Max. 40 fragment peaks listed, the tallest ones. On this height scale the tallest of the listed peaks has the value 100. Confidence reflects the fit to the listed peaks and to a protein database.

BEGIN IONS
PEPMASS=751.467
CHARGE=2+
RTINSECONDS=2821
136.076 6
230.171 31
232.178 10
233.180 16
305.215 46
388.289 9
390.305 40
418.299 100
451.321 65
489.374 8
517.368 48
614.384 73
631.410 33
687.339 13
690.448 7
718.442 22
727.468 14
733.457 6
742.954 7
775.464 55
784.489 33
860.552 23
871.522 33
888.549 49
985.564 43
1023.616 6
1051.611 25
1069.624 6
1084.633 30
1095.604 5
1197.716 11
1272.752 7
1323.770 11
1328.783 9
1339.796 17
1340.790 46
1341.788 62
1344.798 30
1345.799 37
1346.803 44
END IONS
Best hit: [TMTpro]-LVNSGIYK[TMTpro] [very high, 99%]
Modifications: a TMTpro tag on the N-terminus and a TMTpro tag on K8 | Chemical formula: C57[13C]14H118N12[15N]4O18 | Backbone bonds with an ion: 7 of 7 | Precursor neutral mass: 1500.919 Da
Annotation: 136.08 Imm-Y, 305.22 tag ion, 390.31 a1+, 418.30 b1+, 451.32 y1+, 489.37 a2+, 517.37 b2+, 614.38 y2+, 631.41 b3+, 690.45 a4+, 718.44 b4+, 727.47 y3+, 742.95 p-NH3++, 775.46 b5+, 784.49 y4+, 860.55 a6+, 871.52 y5+, 888.55 b6+, 985.56 y6+, 1023.62 a7+, 1051.61 b7+, 1084.63 y7+

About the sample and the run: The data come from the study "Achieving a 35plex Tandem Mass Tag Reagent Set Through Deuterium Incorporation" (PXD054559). Organism(s): Homo sapiens. Recorded for this sample: material: cells. Digested with trypsin. Peptides were fragmented with HCD.